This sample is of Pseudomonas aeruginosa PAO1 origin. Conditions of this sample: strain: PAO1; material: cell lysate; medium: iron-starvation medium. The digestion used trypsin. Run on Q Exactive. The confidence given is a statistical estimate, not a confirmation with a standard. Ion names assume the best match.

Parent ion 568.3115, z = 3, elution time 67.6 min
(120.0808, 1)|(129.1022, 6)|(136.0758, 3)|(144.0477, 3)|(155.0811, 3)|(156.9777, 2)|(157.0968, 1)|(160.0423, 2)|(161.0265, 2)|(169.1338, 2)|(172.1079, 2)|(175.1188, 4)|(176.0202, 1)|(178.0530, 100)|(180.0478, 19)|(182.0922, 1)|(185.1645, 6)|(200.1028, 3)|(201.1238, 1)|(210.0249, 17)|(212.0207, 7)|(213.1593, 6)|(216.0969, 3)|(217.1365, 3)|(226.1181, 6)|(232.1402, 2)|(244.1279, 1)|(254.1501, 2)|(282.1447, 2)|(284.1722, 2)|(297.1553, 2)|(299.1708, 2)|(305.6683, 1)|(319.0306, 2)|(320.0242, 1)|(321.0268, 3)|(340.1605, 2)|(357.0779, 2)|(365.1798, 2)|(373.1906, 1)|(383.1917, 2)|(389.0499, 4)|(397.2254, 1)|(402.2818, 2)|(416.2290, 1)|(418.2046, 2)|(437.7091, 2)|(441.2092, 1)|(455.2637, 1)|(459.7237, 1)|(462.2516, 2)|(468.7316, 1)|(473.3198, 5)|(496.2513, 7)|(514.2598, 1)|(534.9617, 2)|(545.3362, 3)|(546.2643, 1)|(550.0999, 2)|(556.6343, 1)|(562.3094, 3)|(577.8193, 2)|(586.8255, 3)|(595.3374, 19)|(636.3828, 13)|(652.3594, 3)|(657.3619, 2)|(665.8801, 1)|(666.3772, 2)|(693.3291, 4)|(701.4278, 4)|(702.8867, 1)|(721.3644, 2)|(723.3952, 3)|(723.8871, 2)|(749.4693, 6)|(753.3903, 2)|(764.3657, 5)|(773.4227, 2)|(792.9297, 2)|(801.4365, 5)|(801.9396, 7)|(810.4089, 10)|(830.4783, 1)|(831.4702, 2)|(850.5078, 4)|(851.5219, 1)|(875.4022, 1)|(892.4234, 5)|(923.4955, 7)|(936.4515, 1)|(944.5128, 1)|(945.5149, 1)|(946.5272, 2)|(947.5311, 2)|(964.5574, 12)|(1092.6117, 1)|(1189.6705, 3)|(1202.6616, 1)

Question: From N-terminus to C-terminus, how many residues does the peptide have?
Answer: 15 residues.

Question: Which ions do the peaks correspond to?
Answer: 175.1188 y1 +R, 402.2818 y3 +VK, 473.3198 y4 +A, 636.3828 y5 +Y, 749.4693 y6 +L, 850.5078 y7 +T, 964.5574 y8 +N, 1092.6117 y9 +Q, 1189.6705 y10 +P, 595.3374 y10++, 652.3594 y11++ +N, 702.8867 y12++ +T, 200.1028 b2 +QA, 299.1708 b3 +V, 514.2598 b5 +TN, 947.5311 y8-NH3, 586.8255 y10-NH3++, 182.0922 b2-H2O, 282.1447 b3-NH3, 383.1917 b4-NH3, 496.2513 b5-H2O, 721.3644 b7-H2O, 936.4515 b9-H2O, 172.1079 a2, 562.3094 p-H2O+++, 340.1605 internal NPQ, 441.2092 internal TNPQ, 136.0758 Imm-Y

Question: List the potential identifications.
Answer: QAVTNPQNTLYAVKR
Certainty: 99%

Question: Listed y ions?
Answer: y1, y3, y4, y5, y6, y7, y8, y9, y10, y11 and y12.

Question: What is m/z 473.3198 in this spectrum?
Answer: m/z 473.3198: y4, the last 4 residues (AVKR), charge 1+.

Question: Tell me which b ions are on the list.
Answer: b2, b3 and b5.

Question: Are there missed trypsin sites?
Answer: No cut occurred after K14, so the count is 1.